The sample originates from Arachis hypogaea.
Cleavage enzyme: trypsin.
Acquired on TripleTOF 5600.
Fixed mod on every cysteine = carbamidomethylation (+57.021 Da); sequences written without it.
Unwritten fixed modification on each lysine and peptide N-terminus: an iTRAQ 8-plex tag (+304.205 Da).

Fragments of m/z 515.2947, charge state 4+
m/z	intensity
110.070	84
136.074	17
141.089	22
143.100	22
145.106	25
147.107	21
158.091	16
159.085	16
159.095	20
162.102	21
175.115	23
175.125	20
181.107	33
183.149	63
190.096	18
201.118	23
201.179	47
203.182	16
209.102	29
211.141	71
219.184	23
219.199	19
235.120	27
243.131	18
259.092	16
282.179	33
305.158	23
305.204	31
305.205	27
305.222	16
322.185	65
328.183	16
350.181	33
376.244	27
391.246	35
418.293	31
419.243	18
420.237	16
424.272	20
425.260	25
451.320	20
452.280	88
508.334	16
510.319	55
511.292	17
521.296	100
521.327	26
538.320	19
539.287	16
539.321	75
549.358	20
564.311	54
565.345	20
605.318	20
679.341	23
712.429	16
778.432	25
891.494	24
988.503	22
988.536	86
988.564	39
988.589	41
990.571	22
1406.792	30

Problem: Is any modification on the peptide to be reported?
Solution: The answer is no.

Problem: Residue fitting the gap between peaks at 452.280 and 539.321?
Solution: It works out to 87.041, which fits serine (S) (residue mass 87.032).

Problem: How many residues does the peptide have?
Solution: Residue count: 15.

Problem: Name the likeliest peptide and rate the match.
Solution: FSIPLAHPLVDLEFR (prob. 99%)

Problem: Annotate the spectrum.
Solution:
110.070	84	imm H
136.074	17	n/a
141.089	22	n/a
143.100	22	n/a
145.106	25	n/a
147.107	21	n/a
158.091	16	y1-NH3
159.085	16	n/a
159.095	20	n/a
162.102	21	n/a
175.115	23	n/a
175.125	20	n/a
181.107	33	n/a
183.149	63	n/a
190.096	18	n/a
201.118	23	n/a
201.179	47	n/a
203.182	16	n/a
209.102	29	n/a
211.141	71	n/a
219.184	23	n/a
219.199	19	n/a
235.120	27	n/a
243.131	18	n/a
259.092	16	n/a
282.179	33	int PLA
305.158	23	y2-NH3
305.204	31	n/a
305.205	27	n/a
305.222	16	n/a
322.185	65	y2
328.183	16	n/a
350.181	33	n/a
376.244	27	n/a
391.246	35	n/a
418.293	31	n/a
419.243	18	int PLAH
420.237	16	n/a
424.272	20	n/a
425.260	25	n/a
451.320	20	n/a
452.280	88	b1
508.334	16	n/a
510.319	55	n/a
511.292	17	n/a
521.296	100	b2-H2O
521.327	26	n/a
538.320	19	int PLVDL
539.287	16	n/a
539.321	75	b2
549.358	20	n/a
564.311	54	y4
565.345	20	n/a
605.318	20	n/a
679.341	23	y5
712.429	16	n/a
778.432	25	n/a
891.494	24	y7
988.503	22	n/a
988.536	86	y8
988.564	39	n/a
988.589	41	n/a
990.571	22	n/a
1406.792	30	y12

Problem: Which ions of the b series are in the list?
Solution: b1 and b2.